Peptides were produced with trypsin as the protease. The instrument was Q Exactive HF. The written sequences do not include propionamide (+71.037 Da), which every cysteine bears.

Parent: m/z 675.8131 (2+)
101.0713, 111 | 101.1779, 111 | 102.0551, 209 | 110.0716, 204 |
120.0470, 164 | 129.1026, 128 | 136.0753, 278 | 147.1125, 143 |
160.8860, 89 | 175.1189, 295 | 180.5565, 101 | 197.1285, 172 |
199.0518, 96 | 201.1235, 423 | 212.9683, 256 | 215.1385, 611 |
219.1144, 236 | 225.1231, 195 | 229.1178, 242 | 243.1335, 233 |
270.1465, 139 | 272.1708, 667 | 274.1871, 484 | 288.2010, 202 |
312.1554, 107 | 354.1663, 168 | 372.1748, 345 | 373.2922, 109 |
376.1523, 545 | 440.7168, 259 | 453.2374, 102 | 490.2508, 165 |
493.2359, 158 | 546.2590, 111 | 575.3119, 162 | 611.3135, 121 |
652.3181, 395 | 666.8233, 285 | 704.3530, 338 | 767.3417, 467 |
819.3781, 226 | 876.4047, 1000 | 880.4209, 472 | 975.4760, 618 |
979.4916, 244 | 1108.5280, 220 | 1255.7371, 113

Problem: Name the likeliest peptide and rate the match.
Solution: DLM[Oxidation]VGDEASELR - high, 99%

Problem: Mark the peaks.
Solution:
102.06	immonium E
175.12	y1
201.12	a2
229.12	b2
288.20	y2
312.16	b3-CH4SO
376.15	b3
575.31	y5
704.35	y6
819.38	y7
876.40	y8
975.48	y9

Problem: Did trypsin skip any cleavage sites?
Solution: No missed cleavages.

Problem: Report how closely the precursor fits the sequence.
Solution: Error -1.2 ppm vs. calculated m/z 675.8139.

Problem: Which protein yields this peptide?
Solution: Actin-related protein 2 (ACTR2, A7MB62), residues 54 to 65.

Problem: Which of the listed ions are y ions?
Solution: y1, y2, y5, y6, y7, y8 and y9.